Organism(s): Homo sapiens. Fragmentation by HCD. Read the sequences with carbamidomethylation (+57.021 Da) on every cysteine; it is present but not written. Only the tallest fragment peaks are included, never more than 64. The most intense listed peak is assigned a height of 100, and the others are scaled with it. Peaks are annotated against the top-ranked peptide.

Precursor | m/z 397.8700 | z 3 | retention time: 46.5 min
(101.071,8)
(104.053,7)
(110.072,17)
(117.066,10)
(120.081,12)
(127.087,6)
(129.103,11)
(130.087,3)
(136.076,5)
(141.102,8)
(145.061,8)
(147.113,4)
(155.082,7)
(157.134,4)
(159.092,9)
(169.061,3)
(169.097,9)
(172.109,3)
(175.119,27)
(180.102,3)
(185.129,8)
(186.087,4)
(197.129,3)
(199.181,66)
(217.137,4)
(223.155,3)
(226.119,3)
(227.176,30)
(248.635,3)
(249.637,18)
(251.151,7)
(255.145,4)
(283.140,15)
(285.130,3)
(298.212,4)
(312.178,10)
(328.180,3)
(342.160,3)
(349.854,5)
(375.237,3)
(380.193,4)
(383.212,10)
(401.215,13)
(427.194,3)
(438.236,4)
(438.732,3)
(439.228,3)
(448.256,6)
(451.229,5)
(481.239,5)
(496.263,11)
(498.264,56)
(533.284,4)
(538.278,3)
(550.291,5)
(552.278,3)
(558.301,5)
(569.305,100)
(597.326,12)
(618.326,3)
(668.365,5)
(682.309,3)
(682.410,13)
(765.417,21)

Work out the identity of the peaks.
m/z 101.07: immonium Q
m/z 110.07: immonium H
m/z 117.07: a2
m/z 145.06: b2
m/z 159.09: immonium W
m/z 175.12: y1
m/z 283.14: int PGQ
m/z 312.18: y2
m/z 349.85: y9^3
m/z 380.19: int PGQP
m/z 383.21: y6^2
m/z 427.19: b5
m/z 438.73: y7-NH3^2
m/z 451.23: int PGQPA
m/z 597.33: y4
m/z 668.37: y5
m/z 765.42: y6

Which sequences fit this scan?
SGPGQPAVWHR (0.90)